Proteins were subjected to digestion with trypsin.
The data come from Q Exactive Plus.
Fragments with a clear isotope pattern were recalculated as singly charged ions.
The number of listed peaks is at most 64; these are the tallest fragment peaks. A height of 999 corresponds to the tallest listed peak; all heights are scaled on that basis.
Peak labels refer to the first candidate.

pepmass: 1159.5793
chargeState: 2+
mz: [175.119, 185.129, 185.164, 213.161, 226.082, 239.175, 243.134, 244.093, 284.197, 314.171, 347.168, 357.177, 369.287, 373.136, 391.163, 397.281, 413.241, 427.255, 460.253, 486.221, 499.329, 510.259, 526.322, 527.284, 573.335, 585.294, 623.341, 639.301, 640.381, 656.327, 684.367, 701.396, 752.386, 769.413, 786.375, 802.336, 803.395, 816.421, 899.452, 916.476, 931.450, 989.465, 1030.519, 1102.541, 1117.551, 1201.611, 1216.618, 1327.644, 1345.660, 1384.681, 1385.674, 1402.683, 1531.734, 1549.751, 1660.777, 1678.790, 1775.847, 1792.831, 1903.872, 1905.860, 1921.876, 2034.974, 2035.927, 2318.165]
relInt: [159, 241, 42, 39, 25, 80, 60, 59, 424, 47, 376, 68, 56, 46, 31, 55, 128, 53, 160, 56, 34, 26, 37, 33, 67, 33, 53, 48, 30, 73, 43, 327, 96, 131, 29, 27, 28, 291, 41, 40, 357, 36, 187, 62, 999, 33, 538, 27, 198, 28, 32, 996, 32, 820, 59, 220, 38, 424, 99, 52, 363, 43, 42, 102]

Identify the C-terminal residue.
Arginine, written R.

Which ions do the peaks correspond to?
y1 = 175.119 | b2 = 185.129 | internal VI-CO = 185.164 | internal VI = 213.161 | internal EN-H2O = 226.082 | internal IE = 243.134 | internal EN = 244.093 | b3 = 284.197 | y3 = 347.168 | internal IEN = 357.177 | a4 = 369.287 | internal ENE = 373.136 | internal NEF = 391.163 | b4 = 397.281 | internal AVIE = 413.241 | y4 = 460.253 | internal IENE = 486.221 | b5 = 526.322 | y5 = 573.335 | b6-NH3 = 623.341 | y6-NH3 = 684.367 | y6 = 701.396 | b7-NH3 = 752.386 | b7 = 769.413 | y7 = 816.421 | b8-NH3 = 899.452 | b8 = 916.476 | y8 = 931.450 | y9 = 1030.519 | b10 = 1102.541 | y10 = 1117.551 | b11 = 1201.611 | y11 = 1216.618 | y12-H2O = 1327.644 | y12 = 1345.660 | y13-H2O = 1384.681 | y13-H2O 13C = 1385.674 | y13 = 1402.683 | y14-H2O = 1531.734 | y14 = 1549.751 | y15-H2O = 1660.777 | y15 = 1678.790 | y16 = 1792.831 | y17-H2O = 1903.872 | y17 = 1921.876 | y18 = 2034.974 | precursor = 2318.165

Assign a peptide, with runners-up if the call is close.
IAVIENEFGEVSVDDQLIGDR
Reliability: very high, 99%

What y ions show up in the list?
y1, y3, y4, y5, y6, y7, y8, y9, y10, y11, y12, y13, y14, y15, y16, y17 and y18.